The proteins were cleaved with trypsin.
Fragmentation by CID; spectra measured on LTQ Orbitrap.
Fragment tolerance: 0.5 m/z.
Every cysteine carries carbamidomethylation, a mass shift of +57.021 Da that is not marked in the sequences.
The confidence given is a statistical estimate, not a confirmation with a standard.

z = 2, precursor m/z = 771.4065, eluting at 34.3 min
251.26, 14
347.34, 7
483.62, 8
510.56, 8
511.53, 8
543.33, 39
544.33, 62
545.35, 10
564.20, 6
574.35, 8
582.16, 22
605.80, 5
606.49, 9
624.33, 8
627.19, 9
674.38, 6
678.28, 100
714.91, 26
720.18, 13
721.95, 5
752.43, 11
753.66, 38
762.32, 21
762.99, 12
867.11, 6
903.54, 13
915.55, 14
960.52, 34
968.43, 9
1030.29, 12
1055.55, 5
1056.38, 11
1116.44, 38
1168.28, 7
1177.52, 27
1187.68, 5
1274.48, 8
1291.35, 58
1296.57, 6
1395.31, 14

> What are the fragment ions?
y_6 (574.35), y_9 +QNV (915.55), y_10 +D (1030.29), y_11 +F (1177.52), y_12 +N (1291.35), y_13 2+ +H (714.91), b_2 +IH (251.26), b_5 +NFD (627.19), b_8 +QNV (968.43), b_12 (1296.57), y_12-NH3 (1274.48), b_3-H2O (347.34), p-H2O 2+ (762.32)

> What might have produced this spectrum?
#1 IHNFDQNVGALSVK [99%]

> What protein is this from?
Probable aldo-keto reductase 3 (Os04g0339400, Q7XQ45), residues 296 to 309.

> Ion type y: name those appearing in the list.
y6, y9, y10, y11, y12 and y13.

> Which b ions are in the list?
b2, b5, b8 and b12.

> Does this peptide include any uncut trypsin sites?
None were missed.